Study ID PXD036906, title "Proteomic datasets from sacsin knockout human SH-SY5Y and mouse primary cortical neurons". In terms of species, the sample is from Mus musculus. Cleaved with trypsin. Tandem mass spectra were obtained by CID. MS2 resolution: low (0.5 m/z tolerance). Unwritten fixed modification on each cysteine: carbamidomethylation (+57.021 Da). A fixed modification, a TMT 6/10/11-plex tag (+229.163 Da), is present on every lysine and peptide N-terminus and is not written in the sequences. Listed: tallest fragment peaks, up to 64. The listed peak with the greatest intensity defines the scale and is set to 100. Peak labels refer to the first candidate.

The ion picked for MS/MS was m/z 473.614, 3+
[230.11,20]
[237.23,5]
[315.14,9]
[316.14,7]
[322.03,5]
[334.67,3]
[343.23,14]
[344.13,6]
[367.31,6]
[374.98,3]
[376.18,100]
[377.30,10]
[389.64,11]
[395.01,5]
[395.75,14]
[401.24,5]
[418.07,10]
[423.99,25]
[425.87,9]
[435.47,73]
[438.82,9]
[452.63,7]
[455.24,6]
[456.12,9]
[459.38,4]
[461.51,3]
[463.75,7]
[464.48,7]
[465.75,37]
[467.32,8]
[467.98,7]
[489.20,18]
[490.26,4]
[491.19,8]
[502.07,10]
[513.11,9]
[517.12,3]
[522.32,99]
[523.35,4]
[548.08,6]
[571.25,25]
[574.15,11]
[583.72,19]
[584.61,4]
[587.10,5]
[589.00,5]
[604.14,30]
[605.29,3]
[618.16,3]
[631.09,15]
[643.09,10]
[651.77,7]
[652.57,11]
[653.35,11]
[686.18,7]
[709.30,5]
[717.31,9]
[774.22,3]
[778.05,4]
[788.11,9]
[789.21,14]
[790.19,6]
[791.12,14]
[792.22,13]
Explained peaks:
mz,ion
376.18,y1 +K
489.20,y2 +L
367.31,y4++ +DE
467.32,y6++ +TV
465.75,b7++
522.32,b8++ +L
377.30,y1 isotope
490.26,y2 isotope
Peptide: NAATVDELK
Confidence: 80%
Competing matches: NDVSRELK (5%)
Different peptides fit this precursor.
Neutral mass: 1417.820 Da